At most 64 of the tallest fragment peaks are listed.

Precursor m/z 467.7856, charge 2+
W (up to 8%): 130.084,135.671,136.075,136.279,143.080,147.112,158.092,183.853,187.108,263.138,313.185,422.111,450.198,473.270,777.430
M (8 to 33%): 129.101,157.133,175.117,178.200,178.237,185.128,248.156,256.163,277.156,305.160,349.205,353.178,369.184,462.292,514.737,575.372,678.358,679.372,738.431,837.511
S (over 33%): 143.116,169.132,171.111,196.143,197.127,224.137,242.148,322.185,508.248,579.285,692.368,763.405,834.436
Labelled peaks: 147.112 y1+ +K; 248.156 y2+ +T; 349.205 y3+ +T; 462.292 y4+ +I; 575.372 y5+ +I; 738.431 y6+ +Y; 837.511 y7+ +V; 197.127 b2+ +PV; 473.270 b4+ +YI; 129.101 y1-H2O+; 130.084 y1-NH3+; 169.132 a2+; 136.075 immonium Y
Peptide matches:
1. PVYIITTK [99%]
Modifications: none | Monoisotopic mass: 933.5535 Da | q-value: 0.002 | From protein: Uncharacterized protein (I4F81_011143, A0ACC3CFE4) | Observed mass: 933.557 Da | Order taken from the database: none

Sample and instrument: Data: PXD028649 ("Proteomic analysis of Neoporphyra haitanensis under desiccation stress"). Sample source (organism): Pyropia haitanensis. Experimental condition: material: thalli; treatment: desiccation to 5% relative water content. For digestion, trypsin was used. Fragmentation: HCD; instrument: Orbitrap Fusion Lumos.